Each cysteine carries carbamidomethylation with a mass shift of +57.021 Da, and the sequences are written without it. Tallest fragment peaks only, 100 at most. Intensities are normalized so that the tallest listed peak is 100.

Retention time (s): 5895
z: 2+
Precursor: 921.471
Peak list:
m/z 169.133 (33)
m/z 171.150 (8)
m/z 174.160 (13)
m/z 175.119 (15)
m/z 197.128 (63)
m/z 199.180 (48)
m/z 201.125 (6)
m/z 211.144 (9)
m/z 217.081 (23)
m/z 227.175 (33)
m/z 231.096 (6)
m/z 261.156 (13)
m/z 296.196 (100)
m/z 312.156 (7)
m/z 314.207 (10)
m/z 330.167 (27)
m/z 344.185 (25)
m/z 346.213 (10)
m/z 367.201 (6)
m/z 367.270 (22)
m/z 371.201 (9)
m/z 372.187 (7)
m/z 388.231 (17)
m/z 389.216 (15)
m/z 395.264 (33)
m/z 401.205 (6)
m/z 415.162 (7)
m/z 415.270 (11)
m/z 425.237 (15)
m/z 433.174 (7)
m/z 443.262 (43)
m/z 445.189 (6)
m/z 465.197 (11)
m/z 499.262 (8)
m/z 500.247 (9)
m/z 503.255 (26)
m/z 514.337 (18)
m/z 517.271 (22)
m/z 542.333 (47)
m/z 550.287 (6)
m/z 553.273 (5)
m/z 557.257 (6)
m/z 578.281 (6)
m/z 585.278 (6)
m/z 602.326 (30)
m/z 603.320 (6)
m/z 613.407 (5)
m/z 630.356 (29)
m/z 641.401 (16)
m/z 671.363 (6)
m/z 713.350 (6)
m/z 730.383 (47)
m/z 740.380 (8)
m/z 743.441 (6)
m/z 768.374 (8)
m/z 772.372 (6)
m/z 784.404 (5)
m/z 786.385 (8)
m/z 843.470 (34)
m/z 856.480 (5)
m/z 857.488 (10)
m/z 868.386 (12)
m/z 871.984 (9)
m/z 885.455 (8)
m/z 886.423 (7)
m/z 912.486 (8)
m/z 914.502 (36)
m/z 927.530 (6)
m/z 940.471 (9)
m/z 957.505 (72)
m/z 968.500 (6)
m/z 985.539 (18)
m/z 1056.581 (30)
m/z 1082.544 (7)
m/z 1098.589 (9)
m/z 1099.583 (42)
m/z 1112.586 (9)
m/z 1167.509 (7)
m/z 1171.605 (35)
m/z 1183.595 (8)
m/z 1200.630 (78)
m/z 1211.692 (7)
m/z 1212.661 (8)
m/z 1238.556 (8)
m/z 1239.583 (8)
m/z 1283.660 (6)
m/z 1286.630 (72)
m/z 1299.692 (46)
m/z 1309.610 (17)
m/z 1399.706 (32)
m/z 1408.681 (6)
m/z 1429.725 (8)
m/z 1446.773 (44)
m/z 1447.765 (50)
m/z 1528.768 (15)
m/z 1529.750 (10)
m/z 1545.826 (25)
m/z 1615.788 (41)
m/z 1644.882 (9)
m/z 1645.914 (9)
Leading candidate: LLSELDDVNLQVDNVR - 90%
Modified residues: none
Explained intensity: 41%
Cleavages seen: 13 of 15
Neutral mass: 1840.927 Da
What each peak is:
175.119  y1
388.231  y3
503.255  y4
602.326  y5
730.383  y6
843.470  y7
957.505  y8
1056.581  y9
1171.605  y10
1286.630  y11
1399.706  y12
1528.768  y13
1615.788  y14
227.175  b2
314.207  b3
671.363  b6
786.385  b7
885.455  b8
1112.586  b10
371.201  y3-NH3
713.350  y6-NH3
940.471  y8-NH3
296.196  b3-H2O
425.237  b4-H2O
768.374  b7-H2O
199.180  a2
912.486  prec-H2O 2+
312.156  int LSE-H2O
330.167  int LSE
445.189  int SELD

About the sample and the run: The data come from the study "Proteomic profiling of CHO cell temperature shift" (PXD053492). Derived from Cricetulus griseus. Digestion: trypsin. Instrument and fragmentation method: Orbitrap Eclipse, HCD.